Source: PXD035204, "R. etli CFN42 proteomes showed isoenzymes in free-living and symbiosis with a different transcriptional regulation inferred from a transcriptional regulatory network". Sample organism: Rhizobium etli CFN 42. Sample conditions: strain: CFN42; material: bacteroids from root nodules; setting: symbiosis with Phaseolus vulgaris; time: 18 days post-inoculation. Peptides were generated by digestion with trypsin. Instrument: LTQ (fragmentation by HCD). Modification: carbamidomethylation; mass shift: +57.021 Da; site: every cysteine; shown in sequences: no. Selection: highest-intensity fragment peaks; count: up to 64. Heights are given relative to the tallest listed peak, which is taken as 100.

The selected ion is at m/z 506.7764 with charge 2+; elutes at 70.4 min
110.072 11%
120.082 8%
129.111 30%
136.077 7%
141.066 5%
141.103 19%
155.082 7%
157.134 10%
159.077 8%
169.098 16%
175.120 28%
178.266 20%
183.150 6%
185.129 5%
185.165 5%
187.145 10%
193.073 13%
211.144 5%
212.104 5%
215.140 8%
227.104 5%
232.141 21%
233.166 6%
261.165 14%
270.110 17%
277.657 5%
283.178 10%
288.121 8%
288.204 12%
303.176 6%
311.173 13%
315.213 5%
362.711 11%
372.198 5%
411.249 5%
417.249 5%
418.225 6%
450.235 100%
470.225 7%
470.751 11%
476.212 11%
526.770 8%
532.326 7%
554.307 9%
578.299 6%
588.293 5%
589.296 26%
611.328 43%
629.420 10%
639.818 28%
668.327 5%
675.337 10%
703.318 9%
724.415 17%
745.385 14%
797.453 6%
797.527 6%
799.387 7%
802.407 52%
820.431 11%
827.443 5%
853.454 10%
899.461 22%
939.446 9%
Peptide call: IPGGVLEDGR
Match probability: 0.99
Modified residues: none; Formula: C43H73N13O15; Calculated monoisotopic mass: 1011.5349 Da; Matched intensity: 38%; Bond coverage: 7 of 9; Source protein: Probable acetyltransferase protein (RHE_CH02595, Q2K719); Order not fixed by the main ion series: G4-V5, E7-D8
Explained peaks:
110.072 11% [none]
120.082 8% [none]
129.111 30% [none]
136.077 7% [none]
141.066 5% [none]
141.103 19% [none]
155.082 7% [none]
157.134 10% [none]
159.077 8% [none]
169.098 16% [none]
175.120 28% [y1]
178.266 20% [none]
183.150 6% [a2]
185.129 5% [none]
185.165 5% [none]
187.145 10% [none]
193.073 13% [none]
211.144 5% [b2]
212.104 5% [internal PGG]
215.140 8% [none]
227.104 5% [none]
232.141 21% [y2]
233.166 6% [none]
261.165 14% [none]
270.110 17% [none]
277.657 5% [none]
283.178 10% [none]
288.121 8% [none]
288.204 12% [none]
303.176 6% [none]
311.173 13% [internal PGGV]
315.213 5% [none]
362.711 11% [none]
372.198 5% [none]
411.249 5% [none]
417.249 5% [none]
418.225 6% [none]
450.235 100% [y9++]
470.225 7% [none]
470.751 11% [none]
476.212 11% [y4]
526.770 8% [none]
532.326 7% [none]
554.307 9% [none]
578.299 6% [none]
588.293 5% [none]
589.296 26% [y5]
611.328 43% [none]
629.420 10% [none]
639.818 28% [none]
668.327 5% [none]
675.337 10% [none]
703.318 9% [none]
724.415 17% [none]
745.385 14% [y7]
797.453 6% [none]
797.527 6% [none]
799.387 7% [none]
802.407 52% [y8]
820.431 11% [b9-H2O]
827.443 5% [none]
853.454 10% [none]
899.461 22% [y9]
939.446 9% [none]